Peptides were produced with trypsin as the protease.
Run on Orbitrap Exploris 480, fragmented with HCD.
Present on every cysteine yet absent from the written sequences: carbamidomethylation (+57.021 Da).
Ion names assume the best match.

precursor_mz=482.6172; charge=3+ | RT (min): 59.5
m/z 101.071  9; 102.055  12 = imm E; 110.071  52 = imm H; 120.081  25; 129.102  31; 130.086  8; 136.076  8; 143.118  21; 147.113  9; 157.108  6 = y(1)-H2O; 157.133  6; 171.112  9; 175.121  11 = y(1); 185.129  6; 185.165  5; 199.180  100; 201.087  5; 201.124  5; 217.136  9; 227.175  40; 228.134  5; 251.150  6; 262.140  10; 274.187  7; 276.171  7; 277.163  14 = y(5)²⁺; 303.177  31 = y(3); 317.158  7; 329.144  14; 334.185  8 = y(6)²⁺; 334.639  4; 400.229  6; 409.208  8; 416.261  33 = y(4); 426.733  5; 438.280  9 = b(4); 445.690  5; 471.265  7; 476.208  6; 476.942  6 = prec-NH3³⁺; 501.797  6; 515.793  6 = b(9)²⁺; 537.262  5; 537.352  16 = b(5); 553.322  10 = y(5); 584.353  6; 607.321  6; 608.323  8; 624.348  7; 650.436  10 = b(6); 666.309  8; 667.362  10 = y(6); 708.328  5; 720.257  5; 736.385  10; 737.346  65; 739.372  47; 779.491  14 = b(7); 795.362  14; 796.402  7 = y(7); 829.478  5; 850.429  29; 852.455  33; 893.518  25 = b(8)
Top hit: RPLAVLENHLAGR [secure, 99%]
PTMs: none
Theoretical neutral mass: 1444.8263 Da
Precursor error: +2.4 ppm
Matched intensity: 30%
Bonds covered: 8 of 12
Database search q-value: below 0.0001
Likely co-fragmented peptide: ILAEQFKD [z=2] - b(2) 227.175; y(2) 262.140; y(3) 409.208; y(4) 537.262; y(5) 666.309; y(6) 737.346; y(7) 850.429